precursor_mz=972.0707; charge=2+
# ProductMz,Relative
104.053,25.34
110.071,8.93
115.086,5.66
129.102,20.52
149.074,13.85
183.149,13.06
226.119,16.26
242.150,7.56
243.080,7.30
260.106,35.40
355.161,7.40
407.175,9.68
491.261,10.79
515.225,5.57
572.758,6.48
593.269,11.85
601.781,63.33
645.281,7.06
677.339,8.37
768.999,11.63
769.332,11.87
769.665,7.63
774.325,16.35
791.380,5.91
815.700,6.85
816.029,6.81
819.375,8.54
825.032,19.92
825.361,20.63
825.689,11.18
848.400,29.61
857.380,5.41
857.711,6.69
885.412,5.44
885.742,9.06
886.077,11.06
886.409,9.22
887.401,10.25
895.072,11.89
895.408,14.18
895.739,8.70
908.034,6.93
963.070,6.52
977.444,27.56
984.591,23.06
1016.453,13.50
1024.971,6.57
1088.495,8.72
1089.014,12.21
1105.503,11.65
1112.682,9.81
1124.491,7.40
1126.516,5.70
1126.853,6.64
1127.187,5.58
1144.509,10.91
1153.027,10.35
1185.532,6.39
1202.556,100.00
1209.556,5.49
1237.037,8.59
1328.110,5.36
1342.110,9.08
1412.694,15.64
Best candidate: GALIEFTVKPGDRVLISK [60%]
Fragment assignments: 129.102: y1-H2O, 242.150: b3, 908.034: y16 2+, 963.070: parent-H2O 2+, 984.591: y9, 1112.682: y10

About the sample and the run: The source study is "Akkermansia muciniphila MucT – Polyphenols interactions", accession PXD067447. organism=Akkermansia muciniphila ATCC BAA-835. Experimental condition: strain: MucT (ATCC BAA-835); material: cells; medium: basal medium; treatment: vehicle control; time: 21 h. Digestion enzyme: trypsin. The measurements used Orbitrap Exploris 480 as the mass spectrometer and HCD for fragmentation.